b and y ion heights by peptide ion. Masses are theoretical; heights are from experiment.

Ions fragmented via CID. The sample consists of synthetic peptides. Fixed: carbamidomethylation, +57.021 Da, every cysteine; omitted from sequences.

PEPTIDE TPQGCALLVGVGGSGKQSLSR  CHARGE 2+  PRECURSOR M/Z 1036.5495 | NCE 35
462.267 4 y4
544.218 1 b5
590.326 5 y5
615.255 3 b6
616.341 2 y13++
672.883 2 y14++
718.421 2 y6
728.340 6 b7
729.425 2 y15++
741.890 2 b16++
764.944 1 y16++
775.442 7 y7
841.424 9 b8
844.959 2 y17++
862.474 4 y8
873.470 15 y18++
905.978 3 b19++
919.496 11 y9
937.499 15 y19++
940.492 22 b9
949.494 1 b20++
976.517 52 y10
986.026 13 y20++
997.514 6 b10
1075.585 10 y11
1096.582 10 b11
1132.607 100 y12
1153.603 2 b12
1231.675 43 y13
1297.657 1 b14
1344.759 27 y14
1457.844 10 y15
1482.773 3 b16
1528.881 6 y16
1610.832 2 b17
1688.911 2 y17
1745.933 4 y18
1810.948 1 b19
1897.980 2 b20

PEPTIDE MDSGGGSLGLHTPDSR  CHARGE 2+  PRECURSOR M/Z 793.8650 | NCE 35
262.151 56 y2
377.178 2 y3
441.725 3 y8++
474.231 37 y4
498.267 2 y9++
541.783 2 y10++
557.253 2 b12++
570.294 3 y11++
575.278 38 y5
592.203 3 b7
598.805 4 y12++
627.315 6 y13++
663.293 1 b14++
670.831 100 y14++
705.287 5 b8
712.337 44 y6
728.345 7 y15++
762.309 9 b9
825.421 11 y7
875.393 6 b10
882.443 37 y8
995.527 14 y9
1012.452 34 b11
1082.559 5 y10
1113.499 54 b12
1139.580 4 y11
1196.602 2 y12
1253.623 2 y13
1325.579 68 b14
1340.655 1 y14
1412.611 2 b15

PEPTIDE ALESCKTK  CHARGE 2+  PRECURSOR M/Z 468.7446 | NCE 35
147.113 7 y1
185.128 27 b2
248.160 15 y2
312.163 3 y5++
314.171 5 b3
345.168 2 b6++
376.255 34 y3
395.692 3 b7++
401.203 5 b4
433.226 36 y7++
536.286 14 y4
561.234 5 b5
623.318 63 y5
689.329 5 b6
752.361 100 y6
790.376 17 b7

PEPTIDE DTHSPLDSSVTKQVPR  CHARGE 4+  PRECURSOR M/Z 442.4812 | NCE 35
175.119 2 y1
217.082 1 b2
250.153 1 y4++
269.616 5 b5++
272.172 8 y2
314.200 2 y5++
326.158 19 b6++
334.529 9 y9+++
364.724 11 y6++
371.240 4 y3
372.872 4 y10+++
383.672 19 b7++
410.566 3 y11+++
414.259 27 y7++
423.542 15 b12+++
427.188 8 b8++
457.775 10 y8++
466.228 2 b13+++
470.704 3 b9++
471.928 2 y13+++
499.299 3 y4
501.291 24 y9++
517.614 4 y14+++
520.238 4 b10++
538.226 3 b5
551.297 8 y15+++
558.804 100 y10++
570.762 3 b11++
615.346 5 y11++
627.394 1 y5
634.810 2 b12++
651.310 5 b6
698.839 4 b13++
766.337 3 b7